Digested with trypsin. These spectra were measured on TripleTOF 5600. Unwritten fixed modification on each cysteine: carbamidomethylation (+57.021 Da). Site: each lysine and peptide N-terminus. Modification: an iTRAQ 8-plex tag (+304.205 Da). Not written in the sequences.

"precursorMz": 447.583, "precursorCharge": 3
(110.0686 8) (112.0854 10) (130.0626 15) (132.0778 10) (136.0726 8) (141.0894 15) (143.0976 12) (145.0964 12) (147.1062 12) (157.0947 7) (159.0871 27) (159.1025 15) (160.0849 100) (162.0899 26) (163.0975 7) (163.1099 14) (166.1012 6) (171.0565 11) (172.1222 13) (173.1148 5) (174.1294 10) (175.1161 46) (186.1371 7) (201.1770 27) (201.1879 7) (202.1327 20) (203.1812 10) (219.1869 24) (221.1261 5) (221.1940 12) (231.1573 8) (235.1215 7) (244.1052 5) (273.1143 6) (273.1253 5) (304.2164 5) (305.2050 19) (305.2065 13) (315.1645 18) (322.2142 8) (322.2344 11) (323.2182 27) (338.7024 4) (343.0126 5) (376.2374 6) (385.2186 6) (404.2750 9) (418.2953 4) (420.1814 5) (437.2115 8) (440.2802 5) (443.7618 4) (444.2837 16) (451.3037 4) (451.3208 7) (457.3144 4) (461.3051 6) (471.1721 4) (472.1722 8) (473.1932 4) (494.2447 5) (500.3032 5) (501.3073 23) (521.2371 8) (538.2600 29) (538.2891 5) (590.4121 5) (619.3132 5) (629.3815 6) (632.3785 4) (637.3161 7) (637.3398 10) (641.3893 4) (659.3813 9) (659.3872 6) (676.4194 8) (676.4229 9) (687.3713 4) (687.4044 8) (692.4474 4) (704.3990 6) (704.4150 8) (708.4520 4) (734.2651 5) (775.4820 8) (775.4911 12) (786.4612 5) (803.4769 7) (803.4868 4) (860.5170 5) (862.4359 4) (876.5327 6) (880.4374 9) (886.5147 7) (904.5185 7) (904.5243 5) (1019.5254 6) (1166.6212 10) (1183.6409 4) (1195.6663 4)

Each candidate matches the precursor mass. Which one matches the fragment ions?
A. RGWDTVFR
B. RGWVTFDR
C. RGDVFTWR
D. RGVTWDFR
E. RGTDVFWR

Which one? B, RGWVTFDR. In terms of matched b and y ions, the counts are 7 for A, 11 for B, 5 for C, 7 for D and 5 for E.

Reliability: highly likely, 95%
Peaks accounted for: immonium R-NH3 at 112.09, y1 at 175.12, b1²⁺ at 231.16, y2-NH3 at 273.11, y3-NH3 at 420.18, y3 at 437.21, b5-H2O²⁺ at 443.76, b1 at 461.31, b2-NH3 at 501.31, y4-NH3 at 521.24, y4 at 538.26, y5-H2O at 619.31, y5 at 637.34, a3 at 676.42, b3 at 704.42, a4 at 775.48, b4-NH3 at 786.46, b4 at 803.49, y7-H2O at 862.44, a5 at 876.53, y7 at 880.44, b5-H2O at 886.51, b5 at 904.52, b7 at 1166.62